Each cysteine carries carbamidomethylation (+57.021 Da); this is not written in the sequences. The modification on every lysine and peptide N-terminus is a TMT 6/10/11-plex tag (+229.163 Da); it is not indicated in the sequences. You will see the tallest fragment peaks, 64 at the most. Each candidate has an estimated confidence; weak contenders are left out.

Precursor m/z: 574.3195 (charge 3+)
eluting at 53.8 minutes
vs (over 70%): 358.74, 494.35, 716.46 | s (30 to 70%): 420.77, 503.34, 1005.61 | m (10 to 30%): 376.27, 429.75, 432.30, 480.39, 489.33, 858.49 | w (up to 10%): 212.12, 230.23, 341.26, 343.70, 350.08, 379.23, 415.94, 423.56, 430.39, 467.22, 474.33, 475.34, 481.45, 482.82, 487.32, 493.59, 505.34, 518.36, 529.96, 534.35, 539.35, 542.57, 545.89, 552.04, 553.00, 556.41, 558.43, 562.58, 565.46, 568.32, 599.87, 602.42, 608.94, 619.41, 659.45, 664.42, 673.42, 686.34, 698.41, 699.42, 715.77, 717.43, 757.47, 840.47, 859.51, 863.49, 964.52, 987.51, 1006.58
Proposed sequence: HTAFATFPNEK (99%)
Modifications: only the fixed ones
Molecular formula: C74[13C]8H123N17[15N]2O21
Calculated mass: 1719.9350 Da
Share of listed intensity explained: 86%
Cleavages seen: 8 of 10
Source protein: RNA-binding region-containing protein 3 (RNPC3, Q96LT9)
Position in protein: 66-76
Species: Homo sapiens
Neutral mass: 1719.937 Da
Order taken from the database: H1-A3
Annotation: 343.70 b4(2+); 358.74 y4(2+); 376.27 y1; 379.23 b5(2+); 420.77 b6-H2O(2+); 429.75 b6(2+); 432.30 y5(2+); 482.82 y6(2+); 494.35 b7-H2O(2+); 503.34 b7(2+); 505.34 y2; 539.35 b3; 552.04 b8(2+); 568.32 p-H2O(3+); 608.94 b9(2+); 619.41 y3; 673.42 b10(2+); 699.42 y4-NH3; 716.46 y4; 717.43 y4 M+1; 757.47 b5; 840.47 b6-H2O; 858.49 b6; 859.51 b6 M+1; 863.49 y5; 964.52 y6; 987.51 b7-H2O; 1005.61 b7; 1006.58 b7 M+1

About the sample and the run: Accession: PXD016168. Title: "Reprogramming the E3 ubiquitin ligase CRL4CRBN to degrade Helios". The specimen is from Homo sapiens. Sample details: run type: fraction series; strain: Jurkat; material: cells; health: T-cell acute lymphoblastic leukemia cell line; time: 4 hours; tmt channels: vehicle (DMSO) x3, ALV1 1 µM, ALV2 1 µM; fraction: 9. The digest was prepared with trypsin. Recorded with CID fragmentation (instrument: Orbitrap Fusion Lumos). Fragment m/z values are accurate only to about 0.5.